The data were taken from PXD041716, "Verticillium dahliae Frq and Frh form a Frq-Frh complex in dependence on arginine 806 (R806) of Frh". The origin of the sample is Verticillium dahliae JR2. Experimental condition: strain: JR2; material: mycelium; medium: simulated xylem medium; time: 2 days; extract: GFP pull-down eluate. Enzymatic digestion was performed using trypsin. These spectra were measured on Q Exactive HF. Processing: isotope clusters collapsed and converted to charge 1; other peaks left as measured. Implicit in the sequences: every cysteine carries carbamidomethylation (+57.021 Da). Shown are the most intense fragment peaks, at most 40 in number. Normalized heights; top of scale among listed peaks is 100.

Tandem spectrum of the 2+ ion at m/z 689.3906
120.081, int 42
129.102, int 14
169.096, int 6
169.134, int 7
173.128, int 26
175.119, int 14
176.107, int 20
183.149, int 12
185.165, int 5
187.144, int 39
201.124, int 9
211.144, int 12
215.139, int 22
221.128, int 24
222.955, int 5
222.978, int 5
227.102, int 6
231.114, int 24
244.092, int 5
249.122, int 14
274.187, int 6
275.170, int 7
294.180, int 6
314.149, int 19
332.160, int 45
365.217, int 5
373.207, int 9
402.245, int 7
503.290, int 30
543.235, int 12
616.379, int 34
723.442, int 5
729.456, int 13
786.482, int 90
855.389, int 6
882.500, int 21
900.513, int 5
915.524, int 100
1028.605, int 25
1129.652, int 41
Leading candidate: FTTIEGLLTQVR
Certainty: very strong
Calculated monoisotopic mass: 1376.7664 Da; Mass error: +0.2 ppm; Matched intensity: 72%; Cleavages seen: 10 of 11; Measured neutral mass: 1376.767 Da; Order not shown by the fragments: F1-T2
Assignments: 175.12 -> y_1, 274.19 -> y_2, 402.25 -> y_3, 503.29 -> y_4, 616.38 -> y_5, 729.46 -> y_6, 786.48 -> y_7, 915.52 -> y_8, 1028.61 -> y_9, 1129.65 -> y_10, 249.12 -> b_2, 231.11 -> b_2-18, 332.16 -> b_3-18, 221.13 -> a_2, 187.14 -> TI-28 internal, 215.14 -> TI internal, 120.08 -> imm F